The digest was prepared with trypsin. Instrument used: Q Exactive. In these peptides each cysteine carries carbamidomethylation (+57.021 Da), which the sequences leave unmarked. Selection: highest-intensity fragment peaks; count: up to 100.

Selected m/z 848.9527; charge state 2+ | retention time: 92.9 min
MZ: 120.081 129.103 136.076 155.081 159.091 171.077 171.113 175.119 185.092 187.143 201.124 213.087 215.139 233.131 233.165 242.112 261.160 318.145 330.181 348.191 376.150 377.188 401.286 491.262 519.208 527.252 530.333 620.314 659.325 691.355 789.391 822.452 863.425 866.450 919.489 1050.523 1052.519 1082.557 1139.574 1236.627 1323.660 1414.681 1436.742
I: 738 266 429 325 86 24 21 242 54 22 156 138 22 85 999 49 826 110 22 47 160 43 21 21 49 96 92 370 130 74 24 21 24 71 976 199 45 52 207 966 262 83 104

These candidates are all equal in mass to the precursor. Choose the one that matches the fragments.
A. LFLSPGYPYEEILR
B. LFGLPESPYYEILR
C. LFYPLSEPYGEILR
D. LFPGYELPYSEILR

A; LFLSPGYPYEEILR. Matched fragment ions of the b and y series: 10 for A, 5 for B, 5 for C and 5 for D.

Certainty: 0.99
Explained peaks: 120.081 [immonium F], 136.076 [immonium Y], 155.081 [int(PG)], 175.119 [y1], 185.092 [int(SP)], 201.124 [int(LS)], 233.165 [a2], 242.112 [int(SPG)], 261.160 [b2], 318.145 [int(PGY)], 330.181 [int(FLS-H2O)], 348.191 [int(FLS)], 401.286 [y3], 519.208 [int(PYEE)], 530.333 [y4], 919.489 [y7], 1082.557 [y8], 1139.574 [y9], 1236.627 [y10], 1323.660 [y11], 1436.742 [y12]